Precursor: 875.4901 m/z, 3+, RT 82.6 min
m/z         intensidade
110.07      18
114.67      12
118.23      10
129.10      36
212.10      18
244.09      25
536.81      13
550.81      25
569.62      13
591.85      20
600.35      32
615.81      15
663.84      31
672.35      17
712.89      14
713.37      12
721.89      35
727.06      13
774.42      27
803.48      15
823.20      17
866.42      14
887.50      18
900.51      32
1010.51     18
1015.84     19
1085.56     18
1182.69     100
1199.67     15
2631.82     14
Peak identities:
- y8, 774.42
- y9 +L, 887.50
- y12 +PVV, 1182.69
- y12^2+, 591.85
- b2 +QD, 244.09
- b11^2+, 615.81
- b12^2+ +L, 672.35
- b13^2+ +V, 721.89
- y1-H2O, 129.10
- b12-NH3^2+, 663.84
- b13-H2O^2+, 712.89
- b13-NH3^2+, 713.37
- imm H, 110.07
Leading candidate: QDPEAVKPLDHLVPVVLGPMGLTAK
Confidence: fairly high, 90%
Alternatives: -
Formula: C119H198N30O34S
Precursor error: +2.9 ppm
Share of listed intensity explained: 55%
Bond coverage: 6 of 24
Taxon: Mus musculus
Observed mass: 2623.448 Da
Residues whose order the peaks leave open: Q1-D2, P3-H11, P14-V16, G18-K25

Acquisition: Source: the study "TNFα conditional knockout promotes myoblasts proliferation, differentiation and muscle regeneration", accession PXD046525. The analysed material came from Mus musculus. Conditions of this sample: material: primary myoblasts; genotype: floxed control (Tnf flox); time: 2 days differentiation; extract: cytoplasmic protein fraction. Protease: trypsin. These are HCD spectra acquired on Orbitrap Exploris 480.